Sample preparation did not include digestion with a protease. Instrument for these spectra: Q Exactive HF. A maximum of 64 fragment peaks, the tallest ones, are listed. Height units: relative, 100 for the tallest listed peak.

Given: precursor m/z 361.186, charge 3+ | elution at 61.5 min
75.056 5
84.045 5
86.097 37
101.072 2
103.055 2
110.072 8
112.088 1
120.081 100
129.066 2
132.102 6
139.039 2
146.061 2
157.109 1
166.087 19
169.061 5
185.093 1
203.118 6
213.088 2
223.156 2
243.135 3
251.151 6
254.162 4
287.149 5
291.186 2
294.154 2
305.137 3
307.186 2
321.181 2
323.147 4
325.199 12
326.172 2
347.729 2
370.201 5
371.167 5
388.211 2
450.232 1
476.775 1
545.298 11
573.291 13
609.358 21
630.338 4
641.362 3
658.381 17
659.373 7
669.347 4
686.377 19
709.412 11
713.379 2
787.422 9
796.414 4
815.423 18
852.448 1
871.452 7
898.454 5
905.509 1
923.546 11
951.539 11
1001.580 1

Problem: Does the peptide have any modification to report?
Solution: No, none to report.

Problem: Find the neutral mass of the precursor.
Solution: 1080.536 Da, from (m/z − 1.00728) × 3.

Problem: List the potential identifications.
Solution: GQHLHLETF, 99%

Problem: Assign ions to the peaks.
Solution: 166.087 y1; 323.147 b3; 573.291 b5; 287.149 b5^2+; 686.377 b6; 815.423 b7; 169.061 b2-17; 305.137 b3-18; 669.347 b6-17; 898.454 b8-18; 545.298 a5; 658.381 a6; 787.422 a7; 223.156 internal-HL-28; 243.135 internal-LE; 251.151 internal-HL; 388.211 internal-HLH; 84.045 immonium E-18; 86.097 immonium L/I; 101.072 immonium Q; 110.072 immonium H; 120.081 immonium F
Looks chimeric with: RPAVERLEL (3+), giving 132.102 y1; 254.162 b2; 325.199 b3; 659.373 y5; 709.412 b6; 951.539 b8